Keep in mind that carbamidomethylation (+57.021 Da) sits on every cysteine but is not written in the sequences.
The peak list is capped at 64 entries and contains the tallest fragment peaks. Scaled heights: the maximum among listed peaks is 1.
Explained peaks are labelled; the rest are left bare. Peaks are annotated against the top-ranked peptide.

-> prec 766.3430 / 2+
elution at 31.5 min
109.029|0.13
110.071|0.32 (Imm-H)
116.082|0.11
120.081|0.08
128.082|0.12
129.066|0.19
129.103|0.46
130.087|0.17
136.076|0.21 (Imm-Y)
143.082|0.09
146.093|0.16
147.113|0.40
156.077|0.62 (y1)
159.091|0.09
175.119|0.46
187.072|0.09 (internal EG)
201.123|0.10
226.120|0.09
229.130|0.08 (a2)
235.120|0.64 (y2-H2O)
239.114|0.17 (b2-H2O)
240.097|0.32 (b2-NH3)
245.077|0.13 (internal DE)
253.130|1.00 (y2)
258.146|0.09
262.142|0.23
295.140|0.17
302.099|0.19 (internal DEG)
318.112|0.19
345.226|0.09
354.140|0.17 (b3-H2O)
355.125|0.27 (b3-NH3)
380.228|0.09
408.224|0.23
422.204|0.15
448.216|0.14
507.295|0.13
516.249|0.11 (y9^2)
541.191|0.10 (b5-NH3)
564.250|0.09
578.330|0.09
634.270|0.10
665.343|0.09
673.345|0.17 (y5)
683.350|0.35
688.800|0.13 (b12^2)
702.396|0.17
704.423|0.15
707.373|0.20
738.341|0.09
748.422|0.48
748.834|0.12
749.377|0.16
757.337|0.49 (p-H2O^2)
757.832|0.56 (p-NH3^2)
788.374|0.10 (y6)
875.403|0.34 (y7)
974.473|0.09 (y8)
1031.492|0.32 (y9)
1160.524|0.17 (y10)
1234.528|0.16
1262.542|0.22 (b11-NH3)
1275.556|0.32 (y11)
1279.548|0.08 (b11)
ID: QQDEGVSDRTYPH (almost certain, 99%)
Theoretical neutral mass: 1530.6699 Da
Precursor mass error: +1.0 ppm
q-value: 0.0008
Source protein: Large ribosomal subunit protein eL27 (rpl-27, P91914)
Residues: 28-40
Protein's organism: Caenorhabditis elegans
Measured neutral mass: 1530.671 Da
Termini: one end was not made by the enzyme

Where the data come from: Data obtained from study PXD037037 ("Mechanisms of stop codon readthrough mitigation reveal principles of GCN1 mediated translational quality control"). Species listed for the study: Caenorhabditis elegans and Homo sapiens. Proteins were proteolysed with trypsin. MS/MS on Q Exactive HF, fragmentation by HCD.